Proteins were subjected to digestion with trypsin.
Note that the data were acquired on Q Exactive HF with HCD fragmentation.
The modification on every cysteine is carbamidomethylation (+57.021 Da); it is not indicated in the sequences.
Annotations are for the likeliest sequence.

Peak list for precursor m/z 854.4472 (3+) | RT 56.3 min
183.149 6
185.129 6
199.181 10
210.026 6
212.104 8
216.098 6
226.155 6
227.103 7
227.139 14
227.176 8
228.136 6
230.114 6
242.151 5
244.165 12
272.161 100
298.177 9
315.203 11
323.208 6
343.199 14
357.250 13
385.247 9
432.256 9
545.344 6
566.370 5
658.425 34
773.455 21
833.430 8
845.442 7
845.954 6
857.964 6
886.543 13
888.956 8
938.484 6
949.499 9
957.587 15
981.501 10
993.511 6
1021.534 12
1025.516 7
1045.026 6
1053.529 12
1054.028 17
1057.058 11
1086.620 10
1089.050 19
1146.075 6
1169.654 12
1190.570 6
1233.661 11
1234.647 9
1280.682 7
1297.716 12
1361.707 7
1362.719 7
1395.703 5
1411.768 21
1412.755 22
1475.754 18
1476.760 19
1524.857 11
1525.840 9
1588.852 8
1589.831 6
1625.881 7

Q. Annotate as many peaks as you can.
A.
y_3 +REK: 432.26
y_4 +L: 545.34
y_5 +I: 658.43
y_6 +D: 773.46
y_7 +L: 886.54
y_8 +A: 957.59
y_9 +E: 1086.62
y_10 +M(ox): 1233.66
y_11 +Q: 1361.71
y_12 +N: 1475.75
y_13 +L: 1588.85
y_14^2 +T: 845.44
y_15^2 +S: 888.96
y_18^2 +GGA: 981.50
y_20^2 +GS: 1053.53
y_21^2 +A: 1089.05
b_3 +TGL: 272.16
b_4 +I: 385.25
y_10-CH4SO: 1169.65
y_11-CH4SO: 1297.72
y_14-CH4SO: 1625.88
y_18-CH4SO^2: 949.50
y_20-CH4SO^2: 1021.53
y_20-NH3^2: 1045.03
a_3: 244.17
a_4: 357.25
IA internal: 185.13
LI-CO internal: 199.18
AGS internal: 216.10
LI internal: 227.18
LN internal: 228.14
IAG internal: 242.15
y_20^2+i: 1054.03
y_11+i: 1362.72
y_12+i: 1476.76

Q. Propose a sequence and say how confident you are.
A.
1) TGLIAGSGGASTLNQM(ox)EALDILREK	0.99

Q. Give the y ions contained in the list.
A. y3, y4, y5, y6, y7, y8, y9, y10, y11, y12, y13, y14, y15, y18, y20 and y21.